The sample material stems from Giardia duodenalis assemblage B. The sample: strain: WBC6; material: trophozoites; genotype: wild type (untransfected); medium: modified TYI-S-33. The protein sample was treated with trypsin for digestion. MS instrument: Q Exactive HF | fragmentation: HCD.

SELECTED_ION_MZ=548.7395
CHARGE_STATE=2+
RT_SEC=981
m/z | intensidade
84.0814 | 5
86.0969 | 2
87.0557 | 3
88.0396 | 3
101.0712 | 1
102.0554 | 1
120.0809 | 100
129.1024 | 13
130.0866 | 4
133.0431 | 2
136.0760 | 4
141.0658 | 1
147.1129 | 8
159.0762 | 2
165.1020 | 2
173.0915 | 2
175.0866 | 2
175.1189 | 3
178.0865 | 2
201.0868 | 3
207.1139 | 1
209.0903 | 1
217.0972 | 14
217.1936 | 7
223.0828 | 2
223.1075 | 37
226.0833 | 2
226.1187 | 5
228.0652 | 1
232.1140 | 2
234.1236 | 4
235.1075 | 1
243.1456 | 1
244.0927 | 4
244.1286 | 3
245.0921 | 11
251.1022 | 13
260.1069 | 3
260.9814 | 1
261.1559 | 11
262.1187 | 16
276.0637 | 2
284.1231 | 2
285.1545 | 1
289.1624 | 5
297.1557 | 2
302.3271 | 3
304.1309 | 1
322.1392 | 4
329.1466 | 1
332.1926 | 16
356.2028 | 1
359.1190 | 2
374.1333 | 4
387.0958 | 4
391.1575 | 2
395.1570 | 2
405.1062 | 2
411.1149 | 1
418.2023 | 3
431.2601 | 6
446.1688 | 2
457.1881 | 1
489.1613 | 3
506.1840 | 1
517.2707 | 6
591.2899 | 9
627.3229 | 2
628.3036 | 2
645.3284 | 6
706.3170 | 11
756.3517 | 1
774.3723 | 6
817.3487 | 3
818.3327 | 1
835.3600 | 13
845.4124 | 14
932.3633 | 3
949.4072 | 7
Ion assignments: 84.0814 (imm K-NH3) | 87.0557 (imm N) | 88.0396 (imm D) | 102.0554 (imm E) | 120.0809 (imm F) | 129.1024 (y1-H2O) | 130.0866 (y1-NH3) | 133.0431 (imm C(cam)) | 147.1129 (y1) | 226.0833 (internal NE-H2O) | 234.1236 (a2) | 243.1456 (y2-H2O) | 244.0927 (internal NE) | 244.1286 (y2-NH3) | 245.0921 (b2-NH3) | 260.1069 (internal C[+57.0215]V) | 261.1559 (y2) | 262.1187 (b2) | 276.0637 (internal DC[+57.0215]) | 285.1545 (internal VAN) | 332.1926 (y3) | 359.1190 (internal NED) | 374.1333 (b3-NH3) | 387.0958 (internal EDC[+57.0215]-H2O) | 391.1575 (b3) | 405.1062 (internal EDC[+57.0215]) | 431.2601 (y4) | 446.1688 (internal DC[+57.0215]VA) | 489.1613 (b4-NH3) | 506.1840 (b4) | 591.2899 (y5) | 706.3170 (y6) | 817.3487 (y7-H2O) | 818.3327 (y7-NH3) | 835.3600 (y7) | 932.3633 (b8-H2O) | 949.4072 (y8)
Candidate: FNEDC[+57.0215]VANK (99%)
Modifications: carbamidomethylation on C5
Chemical formula: C45H69N13O17S
Calculated monoisotopic mass: 1095.4655 Da
Cleavages seen: 8 of 8
Taxon: Giardia duodenalis
Neutral mass: 1095.464 Da
Stretches of unproven order: none